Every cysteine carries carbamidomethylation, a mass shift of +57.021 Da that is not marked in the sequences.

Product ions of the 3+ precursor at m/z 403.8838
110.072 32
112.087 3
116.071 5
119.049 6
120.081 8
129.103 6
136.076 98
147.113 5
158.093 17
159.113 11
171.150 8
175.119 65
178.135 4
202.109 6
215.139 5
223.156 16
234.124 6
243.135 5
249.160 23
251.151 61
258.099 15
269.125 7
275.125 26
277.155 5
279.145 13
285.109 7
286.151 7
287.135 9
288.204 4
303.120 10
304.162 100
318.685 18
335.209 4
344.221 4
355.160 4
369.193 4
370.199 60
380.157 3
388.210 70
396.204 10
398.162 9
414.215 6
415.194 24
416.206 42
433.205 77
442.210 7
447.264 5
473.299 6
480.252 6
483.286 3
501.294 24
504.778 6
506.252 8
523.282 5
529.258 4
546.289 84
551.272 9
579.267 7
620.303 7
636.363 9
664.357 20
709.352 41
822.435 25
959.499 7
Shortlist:
1) LHHLYIQ(deam)ER, 99%
Mods: deamidation on Q7; Calculated monoisotopic mass: 1208.6302 Da; Error: -0.5 ppm; Protein match: Calpain-6 (CAPN6, Q9Y6Q1); Organism: Homo sapiens; Observed mass: 1208.630 Da; Residues whose order the peaks leave open: L1-H2
Peak labels:
110.07	immonium H
112.09	immonium R-NH3
136.08	immonium Y
158.09	y1-NH3
175.12	y1
215.14	int(IQ(deam)-CO)
223.16	a2
243.14	int(IQ(deam))
249.16	int(LY-CO)
251.15	b2
275.13	int(HH)
277.16	int(LY)
286.15	y2-H2O
287.14	y2-NH3
304.16	y2
370.20	b3-H2O
388.21	b3
414.22	int(HLY)
415.19	y3-H2O
433.21	y3
473.30	a4
480.25	y7 2+
483.29	b4-H2O
501.29	b4
529.26	y4-NH3
546.29	y4
551.27	int(HHLY)
636.36	a5
664.36	b5
709.35	y5
822.44	y6
959.50	y7

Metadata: Sample source (organism): Homo sapiens. Protein cleavage by trypsin. Fragmentation by HCD.